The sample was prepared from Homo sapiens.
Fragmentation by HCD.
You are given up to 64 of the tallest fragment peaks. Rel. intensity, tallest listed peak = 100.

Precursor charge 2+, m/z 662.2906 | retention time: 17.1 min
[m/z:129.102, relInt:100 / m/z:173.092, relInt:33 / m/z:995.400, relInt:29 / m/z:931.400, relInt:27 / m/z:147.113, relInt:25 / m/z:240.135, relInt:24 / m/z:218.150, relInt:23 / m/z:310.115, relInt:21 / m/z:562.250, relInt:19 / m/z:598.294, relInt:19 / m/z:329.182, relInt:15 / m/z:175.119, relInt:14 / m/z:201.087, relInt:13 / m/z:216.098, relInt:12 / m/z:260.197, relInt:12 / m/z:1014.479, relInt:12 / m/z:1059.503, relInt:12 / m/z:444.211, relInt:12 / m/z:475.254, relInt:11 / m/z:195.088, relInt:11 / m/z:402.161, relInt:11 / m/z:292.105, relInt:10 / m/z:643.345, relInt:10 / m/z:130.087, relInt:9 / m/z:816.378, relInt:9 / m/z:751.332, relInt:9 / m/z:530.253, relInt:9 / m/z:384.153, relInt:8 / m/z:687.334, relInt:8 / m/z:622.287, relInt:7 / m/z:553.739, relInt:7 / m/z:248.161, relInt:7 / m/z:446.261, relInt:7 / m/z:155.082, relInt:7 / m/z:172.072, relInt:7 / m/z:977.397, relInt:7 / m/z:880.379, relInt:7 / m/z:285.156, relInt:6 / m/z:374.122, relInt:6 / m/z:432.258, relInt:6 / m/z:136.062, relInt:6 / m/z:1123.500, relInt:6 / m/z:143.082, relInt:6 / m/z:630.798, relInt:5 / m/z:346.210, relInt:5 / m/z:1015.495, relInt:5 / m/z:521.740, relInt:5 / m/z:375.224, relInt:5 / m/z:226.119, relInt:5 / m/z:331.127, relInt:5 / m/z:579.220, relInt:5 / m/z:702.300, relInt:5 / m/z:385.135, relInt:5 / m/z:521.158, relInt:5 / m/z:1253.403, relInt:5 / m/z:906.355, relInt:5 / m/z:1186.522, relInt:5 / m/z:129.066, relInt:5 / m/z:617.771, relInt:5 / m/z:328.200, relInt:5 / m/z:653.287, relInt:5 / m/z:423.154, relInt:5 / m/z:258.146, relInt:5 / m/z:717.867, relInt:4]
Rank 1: AEKDEEM[+15.9949]EQAK (almost certain, 99%)
Mods: oxidation on M7; Bond coverage: 9 of 10; Order not shown by the fragments: A1-E2
Peak annotations: y1 = 147.11 | y2 = 218.15 | y3 = 346.21 | y4 = 475.25 | y5 = 622.29 | y6 = 751.33 | y7 = 880.38 | y8 = 995.40 | y9 = 1123.50 | y9^2+ = 562.25 | b2 = 201.09 | b3 = 329.18 | b4 = 444.21 | b6 = 702.30 | y1-H2O = 129.10 | y1-NH3 = 130.09 | y3-H2O = 328.20 | y6-CH4SO = 687.33 | y7-CH4SO = 816.38 | y8-CH4SO = 931.40 | y8-H2O = 977.40 | y9-CH4SO = 1059.50 | y9-CH4SO^2+ = 530.25 | y9-NH3^2+ = 553.74 | y10-H2O^2+ = 617.77 | a2 = 173.09 | precursor-H2O^2+ = 653.29 | int DEE = 374.12 | int DEEM[+15.9949] = 521.16